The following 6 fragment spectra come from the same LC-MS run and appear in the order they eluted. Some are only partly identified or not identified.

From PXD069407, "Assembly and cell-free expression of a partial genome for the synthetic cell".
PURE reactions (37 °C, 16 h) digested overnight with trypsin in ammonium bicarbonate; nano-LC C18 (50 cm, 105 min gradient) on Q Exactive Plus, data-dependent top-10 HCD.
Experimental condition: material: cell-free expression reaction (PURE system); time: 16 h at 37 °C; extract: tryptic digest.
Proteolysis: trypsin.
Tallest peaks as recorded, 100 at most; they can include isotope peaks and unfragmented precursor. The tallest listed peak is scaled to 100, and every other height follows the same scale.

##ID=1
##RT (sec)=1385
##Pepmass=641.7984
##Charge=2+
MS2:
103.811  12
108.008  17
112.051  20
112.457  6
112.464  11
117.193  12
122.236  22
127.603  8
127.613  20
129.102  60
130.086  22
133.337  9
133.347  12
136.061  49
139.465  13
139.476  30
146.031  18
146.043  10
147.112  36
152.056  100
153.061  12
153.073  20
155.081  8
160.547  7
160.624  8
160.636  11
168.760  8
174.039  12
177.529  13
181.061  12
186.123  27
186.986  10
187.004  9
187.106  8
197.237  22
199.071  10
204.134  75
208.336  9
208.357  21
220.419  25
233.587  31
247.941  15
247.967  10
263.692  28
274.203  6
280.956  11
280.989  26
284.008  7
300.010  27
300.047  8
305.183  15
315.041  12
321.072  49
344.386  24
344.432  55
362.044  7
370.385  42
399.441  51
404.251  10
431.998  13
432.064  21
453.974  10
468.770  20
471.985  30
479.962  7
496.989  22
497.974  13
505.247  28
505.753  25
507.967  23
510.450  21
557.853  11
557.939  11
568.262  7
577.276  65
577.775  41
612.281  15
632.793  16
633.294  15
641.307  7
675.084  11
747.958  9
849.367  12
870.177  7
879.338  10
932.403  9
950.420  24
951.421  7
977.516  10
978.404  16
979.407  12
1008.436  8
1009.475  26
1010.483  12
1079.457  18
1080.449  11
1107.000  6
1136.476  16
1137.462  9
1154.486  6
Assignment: SRVC[Glutathione]QVTGK (35%)
Peak labels:
147.112 y1
204.134 y2
305.183 y3
404.251 y4
879.338 b5
978.404 b6
1079.457 b7
1136.476 b8
129.102 y1-H2O
130.086 y1-NH3
186.123 y2-H2O
187.106 y2-NH3
950.420 a6
632.793 precursor-H2O(2+)
633.294 precursor-H2O(2+) iso1
951.421 a6 iso1
979.407 b6 iso1

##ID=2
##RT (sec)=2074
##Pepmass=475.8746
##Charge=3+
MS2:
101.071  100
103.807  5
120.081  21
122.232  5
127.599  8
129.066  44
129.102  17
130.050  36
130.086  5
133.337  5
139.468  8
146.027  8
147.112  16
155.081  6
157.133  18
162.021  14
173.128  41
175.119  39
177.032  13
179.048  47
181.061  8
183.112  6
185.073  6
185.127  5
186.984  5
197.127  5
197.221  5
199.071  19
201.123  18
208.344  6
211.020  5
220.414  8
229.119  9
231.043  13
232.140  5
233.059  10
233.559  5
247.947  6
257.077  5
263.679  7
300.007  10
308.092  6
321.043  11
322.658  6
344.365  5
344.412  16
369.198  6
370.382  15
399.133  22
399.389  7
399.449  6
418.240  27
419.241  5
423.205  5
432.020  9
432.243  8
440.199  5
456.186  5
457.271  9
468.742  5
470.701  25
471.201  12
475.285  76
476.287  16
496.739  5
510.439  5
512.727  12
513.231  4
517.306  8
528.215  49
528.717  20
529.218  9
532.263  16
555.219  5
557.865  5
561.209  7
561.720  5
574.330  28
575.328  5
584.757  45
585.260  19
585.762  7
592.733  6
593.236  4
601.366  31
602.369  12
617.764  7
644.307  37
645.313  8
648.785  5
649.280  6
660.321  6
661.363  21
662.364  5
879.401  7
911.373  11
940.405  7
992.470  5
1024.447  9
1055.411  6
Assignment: not identified

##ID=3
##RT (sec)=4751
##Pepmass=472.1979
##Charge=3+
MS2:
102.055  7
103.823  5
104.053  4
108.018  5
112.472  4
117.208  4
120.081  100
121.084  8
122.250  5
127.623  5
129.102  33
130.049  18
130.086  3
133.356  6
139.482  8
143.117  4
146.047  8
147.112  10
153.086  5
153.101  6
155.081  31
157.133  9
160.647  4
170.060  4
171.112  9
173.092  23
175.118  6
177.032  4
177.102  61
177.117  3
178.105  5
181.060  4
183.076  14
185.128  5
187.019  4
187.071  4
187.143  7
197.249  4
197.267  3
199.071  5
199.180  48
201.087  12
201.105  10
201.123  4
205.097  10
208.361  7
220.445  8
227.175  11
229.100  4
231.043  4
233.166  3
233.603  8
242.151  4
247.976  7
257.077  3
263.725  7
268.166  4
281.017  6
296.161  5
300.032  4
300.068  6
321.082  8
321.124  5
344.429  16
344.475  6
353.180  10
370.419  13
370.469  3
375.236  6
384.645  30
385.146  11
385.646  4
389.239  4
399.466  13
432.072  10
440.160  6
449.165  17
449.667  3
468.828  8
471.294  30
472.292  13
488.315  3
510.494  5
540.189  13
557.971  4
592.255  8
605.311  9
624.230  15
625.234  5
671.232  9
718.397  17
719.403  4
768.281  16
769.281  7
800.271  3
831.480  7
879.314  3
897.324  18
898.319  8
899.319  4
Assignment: EALGFPMC[Glutathione]NK (35%)
Peak labels:
147.112 y1
800.271 y4
897.324 y5
449.165 y5(2+)
201.087 b2
129.102 y1-H2O
130.086 y1-NH3
183.076 b2-H2O
296.161 b3-H2O
353.180 b4-H2O
102.055 a1
173.092 a2
242.151 int ALG
104.053 imm. M
120.081 imm. F
121.084 imm. F iso1
449.667 y5(2+) iso1

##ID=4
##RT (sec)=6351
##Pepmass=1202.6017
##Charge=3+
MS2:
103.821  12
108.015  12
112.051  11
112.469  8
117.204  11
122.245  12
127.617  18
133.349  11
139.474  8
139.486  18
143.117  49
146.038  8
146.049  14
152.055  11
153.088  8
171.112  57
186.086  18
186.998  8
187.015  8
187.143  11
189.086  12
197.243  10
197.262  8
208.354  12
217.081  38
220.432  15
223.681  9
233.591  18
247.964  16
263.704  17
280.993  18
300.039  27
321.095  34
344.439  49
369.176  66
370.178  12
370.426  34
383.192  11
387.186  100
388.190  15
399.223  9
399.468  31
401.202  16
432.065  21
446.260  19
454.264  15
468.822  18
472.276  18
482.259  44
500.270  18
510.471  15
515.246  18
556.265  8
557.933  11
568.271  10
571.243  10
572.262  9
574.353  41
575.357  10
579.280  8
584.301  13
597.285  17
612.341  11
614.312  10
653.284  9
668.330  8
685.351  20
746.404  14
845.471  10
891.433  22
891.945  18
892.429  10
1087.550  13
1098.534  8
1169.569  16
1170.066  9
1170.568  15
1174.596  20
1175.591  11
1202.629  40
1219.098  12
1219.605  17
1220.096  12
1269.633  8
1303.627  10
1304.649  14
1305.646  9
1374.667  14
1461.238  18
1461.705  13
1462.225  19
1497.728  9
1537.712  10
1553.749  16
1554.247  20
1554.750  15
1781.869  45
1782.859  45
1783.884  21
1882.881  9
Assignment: AVDTINAGQEAVVVLDQTPFYAESGGQVGDKGELK (75%)
Peak labels:
446.260 y4
574.353 y5
746.404 y7
845.471 y8
1087.550 y11
1174.596 y12
1303.627 y13
1374.667 y14
1537.712 y15
1781.869 y17
891.433 y17(2+)
1882.881 y18
1219.098 y23(2+)
1461.238 y28(2+)
1553.749 y30(2+)
171.112 b2
387.186 b4
500.270 b5
614.312 b6
685.351 b7
1169.569 b12
579.280 y12-NH3(2+)
369.176 b4-H2O
482.259 b5-H2O
597.285 b6-NH3
668.330 b7-NH3
143.117 a2
472.276 a5
186.086 int NA
189.086 int DT-CO
217.081 int DT
399.223 int EAVV
370.178 b4-H2O iso1
388.190 b4 iso1
575.357 y5 iso1
1170.568 b12 iso1
1175.591 y12 iso1
1219.605 y23(2+) iso1
1220.096 y23(2+) iso2
1554.247 y30(2+) iso1
1554.750 y30(2+) iso2
1782.859 y17 iso1

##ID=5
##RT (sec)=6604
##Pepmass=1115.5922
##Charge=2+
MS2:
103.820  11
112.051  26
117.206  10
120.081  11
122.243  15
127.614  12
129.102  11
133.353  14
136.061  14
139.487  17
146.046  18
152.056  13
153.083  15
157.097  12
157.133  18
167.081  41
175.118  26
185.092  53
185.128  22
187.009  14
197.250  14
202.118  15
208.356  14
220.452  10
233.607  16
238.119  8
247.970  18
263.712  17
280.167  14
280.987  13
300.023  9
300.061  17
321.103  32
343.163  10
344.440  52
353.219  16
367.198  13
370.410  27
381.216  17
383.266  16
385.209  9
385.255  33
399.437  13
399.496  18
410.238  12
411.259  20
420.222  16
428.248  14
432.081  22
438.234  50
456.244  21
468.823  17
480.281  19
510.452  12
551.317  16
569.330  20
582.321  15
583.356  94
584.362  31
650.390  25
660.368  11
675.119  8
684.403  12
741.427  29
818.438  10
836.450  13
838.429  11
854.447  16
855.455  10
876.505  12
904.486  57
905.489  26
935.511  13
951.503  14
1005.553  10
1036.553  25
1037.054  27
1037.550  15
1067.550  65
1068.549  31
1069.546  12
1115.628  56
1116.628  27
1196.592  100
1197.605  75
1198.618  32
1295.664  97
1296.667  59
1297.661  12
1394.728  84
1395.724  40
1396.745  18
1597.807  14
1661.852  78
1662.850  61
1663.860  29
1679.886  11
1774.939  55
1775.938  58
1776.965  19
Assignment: ASPSLLD[Dehydrated]GIVVEYYGTPTPLR (85%)
Mass error: +0.8 ppm
Cleavages seen: 14 of 20
Peak labels:
175.118 y1
385.255 y3
583.356 y5
684.403 y6
741.427 y7
904.486 y8
1067.550 y9
1196.592 y10
1295.664 y11
1394.728 y12
1661.852 y15
1774.939 y16
1036.553 y19(2+)
343.163 b4
456.244 b5
569.330 b6
836.450 b9
935.511 b10
238.119 b3-H2O
438.234 b5-H2O
551.317 b6-H2O
818.438 b9-H2O
428.248 a5
157.097 int SP-CO
167.081 int SP-H2O
185.092 int SP
367.198 int D[Dehydrated]GIV
385.209 int SPSL
411.259 int PSLL
584.362 y5 iso1
905.489 y8 iso1
1037.054 y19(2+) iso1
1037.550 y19(2+) iso2
1068.549 y9 iso1
1069.546 y9 iso2
1197.605 y10 iso1
1198.618 y10 iso2
1296.667 y11 iso1
1297.661 y11 iso2
1395.724 y12 iso1
1662.850 y15 iso1
1663.860 y15 iso2
1775.938 y16 iso1

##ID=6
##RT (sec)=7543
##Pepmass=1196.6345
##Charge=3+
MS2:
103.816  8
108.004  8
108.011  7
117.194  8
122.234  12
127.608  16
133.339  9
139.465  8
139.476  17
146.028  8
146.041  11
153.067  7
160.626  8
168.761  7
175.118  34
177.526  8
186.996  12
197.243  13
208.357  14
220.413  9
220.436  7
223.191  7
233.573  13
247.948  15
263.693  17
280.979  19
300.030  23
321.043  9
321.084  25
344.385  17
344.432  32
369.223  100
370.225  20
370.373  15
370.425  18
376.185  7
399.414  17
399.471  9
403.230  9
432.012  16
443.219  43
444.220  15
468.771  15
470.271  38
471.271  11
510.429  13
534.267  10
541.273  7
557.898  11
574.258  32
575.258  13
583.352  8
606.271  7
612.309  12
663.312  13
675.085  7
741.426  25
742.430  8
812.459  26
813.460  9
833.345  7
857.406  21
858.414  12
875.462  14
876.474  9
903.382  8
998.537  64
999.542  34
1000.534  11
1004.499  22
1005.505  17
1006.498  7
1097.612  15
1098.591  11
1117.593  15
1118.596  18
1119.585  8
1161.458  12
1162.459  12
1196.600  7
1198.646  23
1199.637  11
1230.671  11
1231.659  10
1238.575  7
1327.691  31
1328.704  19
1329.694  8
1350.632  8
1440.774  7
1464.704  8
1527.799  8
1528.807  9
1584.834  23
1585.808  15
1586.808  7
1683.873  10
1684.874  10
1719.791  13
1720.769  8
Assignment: LFDTEFGPMAQILVGATIVGSIETVWAGTITPPR (99%)
Mass error: +2.0 ppm
Cleavages seen: 17 of 33
Peak labels:
175.118 y1
369.223 y3
470.271 y4
583.352 y5
741.426 y7
812.459 y8
998.537 y9
1097.612 y10
1198.646 y11
1327.691 y12
1440.774 y13
1527.799 y14
1584.834 y15
1683.873 y16
376.185 b3
606.271 b5
1350.632 b12
1231.659 y24-NH3(2+)
370.225 y3 iso1
471.271 y4 iso1
742.430 y7 iso1
813.460 y8 iso1
999.542 y9 iso1
1328.704 y12 iso1
1528.807 y14 iso1
1684.874 y16 iso1